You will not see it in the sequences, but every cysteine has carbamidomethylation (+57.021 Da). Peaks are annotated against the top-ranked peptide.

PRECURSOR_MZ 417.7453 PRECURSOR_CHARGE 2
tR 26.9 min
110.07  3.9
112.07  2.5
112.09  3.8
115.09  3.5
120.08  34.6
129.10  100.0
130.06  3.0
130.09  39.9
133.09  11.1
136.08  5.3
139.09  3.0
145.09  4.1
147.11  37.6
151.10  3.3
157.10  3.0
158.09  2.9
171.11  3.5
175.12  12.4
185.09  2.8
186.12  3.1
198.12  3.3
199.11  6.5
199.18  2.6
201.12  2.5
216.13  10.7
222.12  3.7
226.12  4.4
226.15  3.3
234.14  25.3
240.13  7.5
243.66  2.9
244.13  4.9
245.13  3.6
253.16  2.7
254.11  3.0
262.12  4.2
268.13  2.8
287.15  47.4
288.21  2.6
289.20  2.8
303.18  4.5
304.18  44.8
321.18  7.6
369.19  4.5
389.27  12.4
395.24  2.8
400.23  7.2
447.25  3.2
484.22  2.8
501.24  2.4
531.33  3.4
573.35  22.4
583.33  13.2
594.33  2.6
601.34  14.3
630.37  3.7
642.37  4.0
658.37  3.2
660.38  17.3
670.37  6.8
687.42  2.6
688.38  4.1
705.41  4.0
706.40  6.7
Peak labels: y1 +K = 147.11 | y2 +S = 234.14 | y3 +S = 321.18 | y6 +RIP = 687.42 | b2 +FR = 304.18 | b5 +IPS = 601.34 | b6 +S = 688.38 | y1-18 = 129.10 | y1-17 = 130.09 | y2-18 = 216.13 | b2-17 = 287.15 | b5-18 = 583.33 | b6-18 = 670.37 | a3 = 389.27 | a5 = 573.35 | a6 = 660.38 | int. PS-28 = 157.10 | int. PS = 185.09 | immonium R-17 = 112.09 | immonium F = 120.08
Sequences that fit: {"FRIPSSK": 0.98}
Mods: none; Chemical formula: C38H63N11O10; Precursor error: +0.1 ppm; Explained intensity: 71%; Bonds covered: 5 of 6; Observed mass: 833.476 Da; Order not fixed by the main ion series: I3-P4

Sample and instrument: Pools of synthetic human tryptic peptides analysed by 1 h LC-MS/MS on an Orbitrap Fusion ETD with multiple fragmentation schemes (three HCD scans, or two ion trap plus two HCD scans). Recorded for this sample: run type: standard. Ions fragmented via HCD. No biological sample was used; the peptides were synthesised.